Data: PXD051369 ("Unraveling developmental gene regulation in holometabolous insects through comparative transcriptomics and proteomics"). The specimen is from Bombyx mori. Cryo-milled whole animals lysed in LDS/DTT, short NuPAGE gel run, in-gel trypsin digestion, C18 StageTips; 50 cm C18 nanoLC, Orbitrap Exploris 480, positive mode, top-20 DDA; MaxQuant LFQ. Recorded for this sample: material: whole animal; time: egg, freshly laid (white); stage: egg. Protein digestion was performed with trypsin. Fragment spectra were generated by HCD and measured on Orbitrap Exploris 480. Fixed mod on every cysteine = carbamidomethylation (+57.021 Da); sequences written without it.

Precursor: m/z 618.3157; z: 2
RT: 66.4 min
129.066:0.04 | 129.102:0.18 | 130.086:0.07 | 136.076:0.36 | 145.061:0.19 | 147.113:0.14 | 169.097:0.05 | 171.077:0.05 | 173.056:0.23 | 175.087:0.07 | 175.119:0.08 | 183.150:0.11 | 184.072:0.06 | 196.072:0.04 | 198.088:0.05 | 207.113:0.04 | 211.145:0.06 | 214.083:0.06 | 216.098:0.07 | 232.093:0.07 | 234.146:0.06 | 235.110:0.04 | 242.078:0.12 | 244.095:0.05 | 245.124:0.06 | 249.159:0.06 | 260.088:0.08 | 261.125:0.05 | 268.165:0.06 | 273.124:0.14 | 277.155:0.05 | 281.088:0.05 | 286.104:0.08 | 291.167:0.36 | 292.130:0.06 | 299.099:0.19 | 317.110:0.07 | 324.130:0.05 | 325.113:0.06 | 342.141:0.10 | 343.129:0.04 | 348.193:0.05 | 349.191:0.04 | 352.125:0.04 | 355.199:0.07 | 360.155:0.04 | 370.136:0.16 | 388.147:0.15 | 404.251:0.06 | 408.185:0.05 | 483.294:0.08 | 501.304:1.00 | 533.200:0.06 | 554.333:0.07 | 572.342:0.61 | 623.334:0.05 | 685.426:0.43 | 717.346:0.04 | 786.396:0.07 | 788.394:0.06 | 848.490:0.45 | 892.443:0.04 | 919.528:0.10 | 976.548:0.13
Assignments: 147.113 [y1], 234.146 [y2], 291.167 [y3], 404.251 [y4], 501.304 [y5], 572.342 [y6], 685.426 [y7], 848.490 [y8], 919.528 [y9], 976.548 [y10], 173.056 [b2], 260.088 [b3], 317.110 [b4], 388.147 [b5], 129.102 [y1-18], 130.086 [y1-17], 483.294 [y5-18], 554.333 [y6-18], 242.078 [b3-18], 299.099 [b4-18], 370.136 [b5-18], 533.200 [b6-18], 145.061 [a2], 232.093 [a3], 360.155 [a5], 129.066 [internal-GA], 169.097 [internal-AP], 183.150 [internal-PI-28], 198.088 [internal-SGA-18], 207.113 [internal-AY-28], 211.145 [internal-PI], 216.098 [internal-SGA], 235.110 [internal-AY], 249.159 [internal-YL-28], 268.165 [internal-PIG], 277.155 [internal-YL], 292.130 [internal-GAY], 348.193 [internal-AYL], 355.199 [internal-PIGS], 136.076 [imm Y]
Best hit: DGSGAYLAPIGSK
Reliability: secure
Modified residues: none; Molecular formula: C54H86N14O19; Calculated monoisotopic mass: 1234.6194 Da; Backbone bonds with an ion: 11 of 12; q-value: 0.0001; Protein match: Fascin (A0A8R2M300)